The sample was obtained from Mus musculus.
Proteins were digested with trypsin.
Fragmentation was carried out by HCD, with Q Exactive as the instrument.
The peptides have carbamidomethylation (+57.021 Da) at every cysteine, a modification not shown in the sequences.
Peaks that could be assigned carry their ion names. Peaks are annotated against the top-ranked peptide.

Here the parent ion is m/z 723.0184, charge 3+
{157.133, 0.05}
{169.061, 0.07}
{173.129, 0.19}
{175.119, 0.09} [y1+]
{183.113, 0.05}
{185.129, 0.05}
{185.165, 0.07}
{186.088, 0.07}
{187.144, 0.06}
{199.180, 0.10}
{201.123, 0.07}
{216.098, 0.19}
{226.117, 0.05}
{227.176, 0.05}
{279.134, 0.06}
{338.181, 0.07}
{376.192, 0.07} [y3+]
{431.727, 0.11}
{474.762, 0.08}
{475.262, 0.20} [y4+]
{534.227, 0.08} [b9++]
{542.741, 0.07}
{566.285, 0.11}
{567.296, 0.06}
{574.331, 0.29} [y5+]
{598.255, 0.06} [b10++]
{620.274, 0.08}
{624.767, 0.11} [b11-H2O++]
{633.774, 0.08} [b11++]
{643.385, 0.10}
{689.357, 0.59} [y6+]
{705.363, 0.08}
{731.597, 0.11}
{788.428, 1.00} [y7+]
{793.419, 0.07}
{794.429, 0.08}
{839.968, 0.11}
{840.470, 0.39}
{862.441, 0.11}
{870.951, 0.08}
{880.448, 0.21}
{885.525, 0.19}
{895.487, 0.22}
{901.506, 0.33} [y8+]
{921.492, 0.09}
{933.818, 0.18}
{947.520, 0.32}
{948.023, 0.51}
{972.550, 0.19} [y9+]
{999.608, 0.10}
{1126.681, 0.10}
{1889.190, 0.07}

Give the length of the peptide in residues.
Number of residues: 19.

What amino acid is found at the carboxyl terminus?
It is arginine (R).

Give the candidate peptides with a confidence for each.
AM(ox)K(gg)GFGTDEQAIVDVVSNR (very high)

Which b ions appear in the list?
b9, b10 and b11.